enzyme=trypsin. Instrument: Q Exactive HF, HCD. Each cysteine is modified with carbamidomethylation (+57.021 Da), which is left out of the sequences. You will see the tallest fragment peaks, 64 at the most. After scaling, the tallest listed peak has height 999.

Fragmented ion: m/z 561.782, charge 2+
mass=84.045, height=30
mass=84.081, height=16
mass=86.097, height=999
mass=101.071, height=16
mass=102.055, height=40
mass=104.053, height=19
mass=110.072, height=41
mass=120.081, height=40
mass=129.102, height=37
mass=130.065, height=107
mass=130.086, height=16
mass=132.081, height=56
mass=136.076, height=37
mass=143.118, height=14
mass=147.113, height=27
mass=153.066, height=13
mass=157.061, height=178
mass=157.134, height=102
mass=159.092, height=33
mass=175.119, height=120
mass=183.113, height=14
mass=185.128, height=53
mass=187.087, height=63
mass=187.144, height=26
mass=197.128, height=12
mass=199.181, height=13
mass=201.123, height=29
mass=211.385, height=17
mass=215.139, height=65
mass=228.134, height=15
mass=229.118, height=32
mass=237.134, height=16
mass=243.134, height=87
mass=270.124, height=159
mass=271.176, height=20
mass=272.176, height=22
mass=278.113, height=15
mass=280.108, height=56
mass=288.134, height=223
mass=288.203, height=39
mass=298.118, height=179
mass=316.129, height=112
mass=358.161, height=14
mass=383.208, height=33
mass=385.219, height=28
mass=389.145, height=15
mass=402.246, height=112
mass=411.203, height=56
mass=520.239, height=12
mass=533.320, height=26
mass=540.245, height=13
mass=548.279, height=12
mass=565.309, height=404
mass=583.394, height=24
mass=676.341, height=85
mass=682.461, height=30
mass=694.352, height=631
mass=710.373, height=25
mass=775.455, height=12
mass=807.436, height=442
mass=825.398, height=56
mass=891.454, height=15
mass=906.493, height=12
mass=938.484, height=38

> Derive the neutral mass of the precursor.
1121.549 Da, found by subtracting 1.00728 from the m/z and multiplying the difference by 2.

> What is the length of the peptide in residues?
The peptide is 8 residues long.

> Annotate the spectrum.
- y1 +R, 175.119
- y2 +I, 288.203
- y3 +N, 402.246
- y4 +Y, 565.309
- y5 +E, 694.352
- y6 +I, 807.436
- b2 +EW, 316.129
- y2-NH3, 271.176
- y3-NH3, 385.219
- y4-NH3, 548.279
- y5-H2O, 676.341
- b2-H2O, 298.118
- b3-H2O, 411.203
- b4-H2O, 540.245
- a1, 102.055
- a2, 288.134
- internal IE-CO, 215.139
- internal NI, 228.134
- internal IE, 243.134
- internal YN, 278.113
- internal IEYN, 520.239
- immonium E-H2O, 84.045
- immonium L/I, 86.097
- immonium Y, 136.076
- immonium W, 159.092

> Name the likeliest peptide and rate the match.
1) EWIEYNIR (99%)

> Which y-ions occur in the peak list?
y1, y2, y3, y4, y5 and y6.

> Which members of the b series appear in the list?
b2.